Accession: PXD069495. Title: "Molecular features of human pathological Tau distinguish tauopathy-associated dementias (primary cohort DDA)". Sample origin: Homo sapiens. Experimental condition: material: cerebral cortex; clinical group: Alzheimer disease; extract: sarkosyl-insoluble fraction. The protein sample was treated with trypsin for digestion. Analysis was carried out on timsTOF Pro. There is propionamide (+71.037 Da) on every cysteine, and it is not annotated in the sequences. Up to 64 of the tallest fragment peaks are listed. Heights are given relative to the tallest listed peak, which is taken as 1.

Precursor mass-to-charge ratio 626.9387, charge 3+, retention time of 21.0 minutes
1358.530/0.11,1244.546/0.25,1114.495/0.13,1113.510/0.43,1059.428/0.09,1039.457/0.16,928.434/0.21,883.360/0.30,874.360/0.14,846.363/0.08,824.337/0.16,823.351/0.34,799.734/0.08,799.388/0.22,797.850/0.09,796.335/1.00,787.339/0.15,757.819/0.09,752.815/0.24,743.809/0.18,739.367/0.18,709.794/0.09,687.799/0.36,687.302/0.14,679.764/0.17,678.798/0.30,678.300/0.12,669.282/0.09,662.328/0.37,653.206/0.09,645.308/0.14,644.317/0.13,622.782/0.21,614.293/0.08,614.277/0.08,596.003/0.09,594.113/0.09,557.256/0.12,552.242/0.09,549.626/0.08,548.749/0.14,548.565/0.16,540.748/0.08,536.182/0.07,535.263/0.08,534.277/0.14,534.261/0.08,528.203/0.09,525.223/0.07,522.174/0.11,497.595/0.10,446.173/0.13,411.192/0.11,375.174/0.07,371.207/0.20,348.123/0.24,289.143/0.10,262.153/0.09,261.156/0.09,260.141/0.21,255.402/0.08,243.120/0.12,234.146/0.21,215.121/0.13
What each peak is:
- y2, 234.146
- y3, 371.207
- y4, 534.261
- y5, 662.328
- y6, 799.388
- y7, 928.434
- y9, 1113.510
- y9^2, 557.256
- y10, 1244.546
- y10^2, 622.782
- y11^2, 687.302
- y12^2, 752.815
- y13^2, 796.335
- y14^2, 883.360
- b3, 375.174
- y5-18, 644.317
- y5-17, 645.308
- y8-17, 1039.457
- y9-17^2, 548.749
- y11-18^2, 678.300
- y11-17^2, 678.798
- y12-18^2, 743.809
- y13-18^2, 787.339
- y14-18^2, 874.360
- a2, 260.141
- SME internal, 348.123
- EMGQ internal, 446.173
- CSME internal, 522.174
What it could be: {"LCSMEMGQEHQYHSK": "99%"}
Modifications: only the fixed ones; Calculated monoisotopic mass: 1877.7859 Da; Backbone bonds with an ion: 12 of 14; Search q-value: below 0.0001; Order taken from the database: G7-Q8, S14-K15